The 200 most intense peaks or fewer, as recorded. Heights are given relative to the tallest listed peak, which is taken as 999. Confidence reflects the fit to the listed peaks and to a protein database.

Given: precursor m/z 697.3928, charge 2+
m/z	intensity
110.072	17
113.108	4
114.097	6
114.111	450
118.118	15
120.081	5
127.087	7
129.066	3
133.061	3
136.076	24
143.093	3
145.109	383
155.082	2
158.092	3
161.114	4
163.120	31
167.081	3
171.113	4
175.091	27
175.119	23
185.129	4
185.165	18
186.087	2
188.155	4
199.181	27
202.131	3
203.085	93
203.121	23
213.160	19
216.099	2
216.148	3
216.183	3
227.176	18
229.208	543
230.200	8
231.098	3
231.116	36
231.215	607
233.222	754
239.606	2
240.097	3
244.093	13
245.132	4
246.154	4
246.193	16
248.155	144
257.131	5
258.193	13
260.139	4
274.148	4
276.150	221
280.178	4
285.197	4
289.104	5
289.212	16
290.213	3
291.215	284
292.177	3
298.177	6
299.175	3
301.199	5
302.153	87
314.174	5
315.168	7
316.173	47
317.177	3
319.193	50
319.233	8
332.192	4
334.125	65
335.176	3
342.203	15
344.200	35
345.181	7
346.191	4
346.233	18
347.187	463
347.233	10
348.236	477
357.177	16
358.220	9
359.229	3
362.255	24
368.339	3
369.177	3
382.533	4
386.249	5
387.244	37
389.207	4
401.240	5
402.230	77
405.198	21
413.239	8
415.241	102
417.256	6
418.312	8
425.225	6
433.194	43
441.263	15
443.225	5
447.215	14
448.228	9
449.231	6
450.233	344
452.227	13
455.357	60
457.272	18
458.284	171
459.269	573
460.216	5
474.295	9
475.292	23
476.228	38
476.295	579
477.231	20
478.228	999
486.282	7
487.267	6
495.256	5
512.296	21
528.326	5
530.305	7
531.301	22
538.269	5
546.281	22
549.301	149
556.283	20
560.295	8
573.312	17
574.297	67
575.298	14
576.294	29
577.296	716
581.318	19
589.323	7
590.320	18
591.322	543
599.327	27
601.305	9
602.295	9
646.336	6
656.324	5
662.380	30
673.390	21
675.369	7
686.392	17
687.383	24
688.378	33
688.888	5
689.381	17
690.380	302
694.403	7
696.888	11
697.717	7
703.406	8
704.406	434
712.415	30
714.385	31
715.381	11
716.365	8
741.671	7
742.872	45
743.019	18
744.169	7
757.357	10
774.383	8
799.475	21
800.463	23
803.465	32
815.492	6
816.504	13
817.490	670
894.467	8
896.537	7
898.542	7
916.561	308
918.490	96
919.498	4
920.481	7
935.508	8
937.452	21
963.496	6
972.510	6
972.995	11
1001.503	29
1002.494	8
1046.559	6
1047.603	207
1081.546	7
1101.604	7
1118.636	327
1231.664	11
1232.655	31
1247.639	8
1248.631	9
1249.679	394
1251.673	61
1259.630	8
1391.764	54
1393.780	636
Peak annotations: 291.22 is y_1 +K(itraq4), 348.24 is y_2 +G, 476.30 is y_3 +Q, 591.32 is y_4 +D, 704.41 is y_5 +I, 817.49 is y_6 +L, 916.56 is y_7 +V, 1047.60 is y_8 +M, 1118.64 is y_9 +A, 276.15 is b_1 +(itraq4)-M, 347.19 is b_2 +A, 478.23 is b_3 +M, 577.30 is b_4 +V, 690.38 is b_5 +L, 803.47 is b_6 +I, 918.49 is b_7 +D, 1046.56 is b_8 +Q, 458.28 is y_3-H2O, 459.27 is y_3-NH3, 573.31 is y_4-H2O, 574.30 is y_4-NH3, 686.39 is y_5-H2O, 687.38 is y_5-NH3, 799.48 is y_6-H2O, 800.46 is y_6-NH3, 898.54 is y_7-H2O, 1101.60 is y_9-NH3, 460.22 is b_3-H2O, 248.16 is a_1, 319.19 is a_2, 450.23 is a_3, 549.30 is a_4, 1393.78 is precursor, 158.09 is int. QG-CO, 175.09 is int. AM-CO, 185.17 is int. VL-CO, 186.09 is int. QG, 199.18 is int. LI-CO, 203.09 is int. AM, 203.12 is int. MV-CO, 213.16 is int. VL, 216.10 is int. DQ-CO, 227.18 is int. LI, 231.12 is int. MV, 244.09 is int. DQ, 302.15 is int. AMV, 342.20 is int. LID, 344.20 is int. MVL, 357.18 is int. IDQ, 415.24 is int. AMVL, 145.11 is whole tag, 114.11 is reporter ion, 575.30 is y_4-NH3 iso1, 919.50 is b_7 iso1
Likeliest peptide: (itraq4)-MAMVLIDQGK(itraq4)
Match probability: 99%
Modified residues: an iTRAQ 4-plex tag on the N-terminus and an iTRAQ 4-plex tag on K10
Elemental formula: C55[13C]6H108N14[15N]2O16S2
Calculated mass: 1392.7713 Da
Bonds covered: 9 of 9
Measured neutral mass: 1392.771 Da

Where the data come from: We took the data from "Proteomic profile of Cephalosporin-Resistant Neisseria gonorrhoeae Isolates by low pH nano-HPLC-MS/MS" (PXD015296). Source species: Neisseria gonorrhoeae. Recorded for this sample: material: cells; medium: GC agar; time: 20 h growth; extract: whole-cell lysate, tryptic peptides; itraq channels: reference strain ATCC 49226 (114) and three cephalosporin-resistant clinical isolates (115, 116, 117). enzyme=trypsin. Tandem mass spectra were obtained on Q Exactive.